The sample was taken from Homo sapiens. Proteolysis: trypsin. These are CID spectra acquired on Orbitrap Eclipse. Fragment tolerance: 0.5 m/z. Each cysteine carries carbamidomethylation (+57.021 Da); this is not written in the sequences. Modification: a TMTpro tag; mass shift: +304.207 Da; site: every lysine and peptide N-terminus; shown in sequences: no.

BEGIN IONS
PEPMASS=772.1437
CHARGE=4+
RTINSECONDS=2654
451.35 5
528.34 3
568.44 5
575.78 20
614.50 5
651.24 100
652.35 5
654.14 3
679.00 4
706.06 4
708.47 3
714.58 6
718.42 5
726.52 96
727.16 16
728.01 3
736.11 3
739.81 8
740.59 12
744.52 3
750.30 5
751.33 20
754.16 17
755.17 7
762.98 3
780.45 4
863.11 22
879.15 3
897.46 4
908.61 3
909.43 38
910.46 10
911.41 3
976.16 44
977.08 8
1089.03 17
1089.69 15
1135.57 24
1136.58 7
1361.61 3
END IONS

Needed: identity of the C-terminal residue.
Lysine (K)

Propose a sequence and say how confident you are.
SCVEEPEPEPEAAEGDGDKK (confident, 99%)

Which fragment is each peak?
y1 at 451.35, y4^2 at 528.34, y11^3 at 575.78, y6^2 at 614.50, b3 or y13^3 at 651.24, y7^2 at 679.00, y8^2 at 714.58, y15^3 at 726.52, b4 at 780.45, y11^2 at 863.11, b5 at 909.43, b5 M+1 at 910.46, y13^2 at 976.16, y15^2 at 1089.03, b7 at 1135.57, b7 M+1 at 1136.58, b9 at 1361.61

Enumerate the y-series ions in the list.
y1, y4, y6, y7, y8, y11, y13 and y15.